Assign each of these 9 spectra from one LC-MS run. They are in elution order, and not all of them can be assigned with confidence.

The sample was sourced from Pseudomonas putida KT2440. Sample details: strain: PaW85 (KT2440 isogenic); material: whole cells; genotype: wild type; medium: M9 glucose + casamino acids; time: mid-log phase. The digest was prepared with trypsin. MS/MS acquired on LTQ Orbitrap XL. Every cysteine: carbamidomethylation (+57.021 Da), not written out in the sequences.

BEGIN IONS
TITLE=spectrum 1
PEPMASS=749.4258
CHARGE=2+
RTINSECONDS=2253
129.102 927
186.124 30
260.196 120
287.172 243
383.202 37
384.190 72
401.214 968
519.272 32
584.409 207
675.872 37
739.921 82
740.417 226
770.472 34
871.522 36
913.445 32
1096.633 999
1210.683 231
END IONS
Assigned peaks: no ion series assigned
Assignment: unidentified

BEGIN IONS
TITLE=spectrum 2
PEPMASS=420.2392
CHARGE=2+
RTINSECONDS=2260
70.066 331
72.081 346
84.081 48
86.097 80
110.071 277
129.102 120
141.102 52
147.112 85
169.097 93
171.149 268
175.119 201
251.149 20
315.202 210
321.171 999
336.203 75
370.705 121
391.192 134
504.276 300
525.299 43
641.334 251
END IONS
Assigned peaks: y1 (175.119), y3 (391.192), y4 (504.276), y5 (641.334), y5^2+ (321.171), y6^2+ (370.705), b3 (336.203), a2 (171.149), int HL (251.149), immonium V (72.081), immonium L/I (86.097), immonium H (110.071)
Assignment: VVHLSER
Assignment confidence: fairly confident
Formula: C36H62N12O11
Share of listed intensity explained: 76%

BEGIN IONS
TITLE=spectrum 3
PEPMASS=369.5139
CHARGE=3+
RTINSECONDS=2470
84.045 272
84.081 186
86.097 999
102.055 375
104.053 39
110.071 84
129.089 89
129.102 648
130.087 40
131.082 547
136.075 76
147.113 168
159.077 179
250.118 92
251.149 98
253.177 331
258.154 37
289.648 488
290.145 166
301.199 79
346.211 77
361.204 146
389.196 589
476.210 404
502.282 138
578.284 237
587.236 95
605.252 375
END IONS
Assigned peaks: y4 (476.210), y5 (605.252), b2 (258.154), b3 (389.196), b4 (502.282), y5-H2O (587.236), a3 (361.204), immonium E-H2O (84.045), immonium L/I (86.097), immonium E (102.055), immonium M (104.053)
Assignment: RTMLEGRDE
Assignment confidence: fairly confident
Formula: C43H75N15O17S
Share of listed intensity explained: 49%

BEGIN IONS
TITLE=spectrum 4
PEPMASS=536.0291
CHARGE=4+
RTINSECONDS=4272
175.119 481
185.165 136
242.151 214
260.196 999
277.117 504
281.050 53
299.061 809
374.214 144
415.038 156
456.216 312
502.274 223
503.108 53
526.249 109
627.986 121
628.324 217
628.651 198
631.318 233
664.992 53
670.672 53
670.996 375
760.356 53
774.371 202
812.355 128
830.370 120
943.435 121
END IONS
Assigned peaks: y1 (175.119), y3 (374.214), y4 (502.274), y5 (631.318), y6 (760.356), b2 (242.151)
Assignment: LQQLEQRKDELEEQQAR
Assignment confidence: leaning
Close rivals: LQLLEQRKDEQEEQQAR (doubtful)

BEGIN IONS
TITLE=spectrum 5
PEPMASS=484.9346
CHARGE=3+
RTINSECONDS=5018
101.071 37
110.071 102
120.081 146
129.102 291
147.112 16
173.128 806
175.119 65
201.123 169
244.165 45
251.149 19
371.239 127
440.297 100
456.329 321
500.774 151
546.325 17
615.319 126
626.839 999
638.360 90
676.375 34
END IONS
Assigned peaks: y1 (175.119), y6 (615.319), y12^2+ (626.839), y13^2+ (676.375), b2 (201.123), a2 (173.128), immonium Q (101.071)
Assignment: TVGLRVPDAGPQSR
Assignment confidence: fairly confident
Formula: C61H105N21O20
Share of listed intensity explained: 61%

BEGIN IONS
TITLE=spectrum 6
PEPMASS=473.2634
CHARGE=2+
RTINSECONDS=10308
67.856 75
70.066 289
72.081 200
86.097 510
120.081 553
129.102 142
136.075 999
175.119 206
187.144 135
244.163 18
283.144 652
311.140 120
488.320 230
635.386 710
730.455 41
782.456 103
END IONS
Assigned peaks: y1 (175.119), y4 (488.320), y5 (635.386), y6 (782.456), b2 (311.140), a2 (283.144), immonium V (72.081), immonium L/I (86.097), immonium F (120.081), immonium Y (136.075)
Assignment: YFFTVLR
Assignment confidence: fairly confident
Formula: C48H68N10O10
Share of listed intensity explained: 86%

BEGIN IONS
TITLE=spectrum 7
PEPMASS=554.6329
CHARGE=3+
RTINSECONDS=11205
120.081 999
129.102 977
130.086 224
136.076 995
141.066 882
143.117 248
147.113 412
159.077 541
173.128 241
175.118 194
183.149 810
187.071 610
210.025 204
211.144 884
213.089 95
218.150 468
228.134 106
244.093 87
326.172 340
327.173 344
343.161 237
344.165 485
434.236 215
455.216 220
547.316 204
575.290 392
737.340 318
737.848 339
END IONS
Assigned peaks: y1 (147.113), y2 (218.150), b3 (244.093), b4 (343.161), y1-H2O (129.102), y1-NH3 (130.086), immonium F (120.081)
Assignment: GGEVGRLGELFLDTAK
Assignment confidence: fairly confident
Formula: C73H120N20O24
Share of listed intensity explained: 28%

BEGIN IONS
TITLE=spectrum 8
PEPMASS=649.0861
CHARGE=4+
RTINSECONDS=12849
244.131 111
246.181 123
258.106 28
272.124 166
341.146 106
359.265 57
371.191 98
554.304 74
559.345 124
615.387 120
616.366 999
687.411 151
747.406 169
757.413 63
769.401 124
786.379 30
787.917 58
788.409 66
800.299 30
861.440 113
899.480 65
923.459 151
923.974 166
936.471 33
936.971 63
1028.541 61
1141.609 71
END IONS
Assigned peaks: y2 (246.181), y3 (359.265), y5 (559.345), y6 (616.366), b3 (272.124), a3 (244.131), int GEA (258.106), int GEAL (371.191)
Assignment: AAERTGMPAGVFNMIFGAGVGEALVK
Assignment confidence: tentative

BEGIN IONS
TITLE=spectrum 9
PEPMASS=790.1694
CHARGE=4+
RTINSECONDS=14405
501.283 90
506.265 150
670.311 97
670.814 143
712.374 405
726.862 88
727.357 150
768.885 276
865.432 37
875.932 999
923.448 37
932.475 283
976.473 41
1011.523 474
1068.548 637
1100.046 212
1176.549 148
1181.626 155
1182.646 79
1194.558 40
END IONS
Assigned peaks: y4 (501.283), y6 (712.374), y9 (1011.523), y9^2+ (506.265), y10 (1068.548), y11 (1181.626), b13^2+ (768.885), b15^2+ (875.932), b16^2+ (932.475)
Assignment: RLIKNDFMAAFNDVDLILGPTTPNPAWK
Assignment confidence: leaning
Close rivals: RLVKNDFMAAFNEVDIILGPTTPNPAWK (doubtful)